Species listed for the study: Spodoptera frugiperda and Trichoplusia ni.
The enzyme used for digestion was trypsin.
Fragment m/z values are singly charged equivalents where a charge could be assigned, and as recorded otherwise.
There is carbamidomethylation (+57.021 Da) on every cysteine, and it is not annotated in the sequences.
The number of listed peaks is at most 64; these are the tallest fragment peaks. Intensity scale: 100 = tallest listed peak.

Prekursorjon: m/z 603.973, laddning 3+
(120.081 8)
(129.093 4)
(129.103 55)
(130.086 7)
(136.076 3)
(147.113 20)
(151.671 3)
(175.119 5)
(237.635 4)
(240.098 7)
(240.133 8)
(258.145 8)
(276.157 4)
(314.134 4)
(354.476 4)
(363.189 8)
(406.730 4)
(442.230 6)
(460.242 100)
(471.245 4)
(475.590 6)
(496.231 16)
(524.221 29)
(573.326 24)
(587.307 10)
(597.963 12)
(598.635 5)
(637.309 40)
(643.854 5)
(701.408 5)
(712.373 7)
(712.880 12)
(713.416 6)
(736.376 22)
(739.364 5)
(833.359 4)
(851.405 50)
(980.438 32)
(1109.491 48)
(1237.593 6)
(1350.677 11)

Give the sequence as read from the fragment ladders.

The precursor has m/z 603.973 and charge 3+, which gives a neutral mass of 1808.897 Da.

y series from the C-terminal end, starting value H2O + H+ (19.018):
y1 147.113: +128.095 = K
y2 276.157: +129.044 = E
y3 363.189: +87.032 = S
y4 460.242: +97.053 = P
y5 573.326: +113.084 = L/I
y6 701.408: +128.082 = K
Last y ion to MH+: 1108.50 = a gap, not read here

Beginning at a proton (1.007), read the b ions from the N-terminus:
b 240.098: +239.091 = a gap, not read here
b 524.221: +284.123 = perhaps F + H (order unknown)
b 637.309: +113.088 = L/I
b 736.376: +99.067 = V
b 851.405: +115.029 = D
b 980.438: +129.033 = E
b 1109.491: +129.053 = E
b 1237.593: +128.102 = K
b 1350.677: +113.084 = L/I

Partial sequence: <239.091><284.123>LVDEEKLPSEK. Read L as L or I.

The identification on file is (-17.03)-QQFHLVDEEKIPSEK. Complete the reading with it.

239.091: (-17.03)-QQ, 239.091 by calculation
284.123: FH, 284.127 by calculation
Whole peptide: calculated 1808.894 Da, measured 1808.897.

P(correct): 99%
Peak labels: {"120.081": "imm F", "129.103": "y(1)-H2O+", "130.086": "y(1)-NH3+", "147.113": "y(1)+", "240.098": "b(2)+", "258.145": "y(2)-H2O+", "276.157": "y(2)+", "314.134": "int(PSE)", "363.189": "y(3)+", "406.730": "y(7)-H2O++", "442.230": "y(4)-H2O+", "460.242": "y(4)+", "471.245": "y(8)-H2O++", "496.231": "a(4)+", "524.221": "b(4)+", "573.326": "y(5)+", "587.307": "y(10)++", "597.963": "precursor-H2O+++", "637.309": "b(5)+", "643.854": "y(11)++", "701.408": "y(6)+", "712.373": "y(12)++", "736.376": "b(6)+", "851.405": "b(7)+", "980.438": "b(8)+", "1109.491": "b(9)+", "1237.593": "b(10)+", "1350.677": "b(11)+"}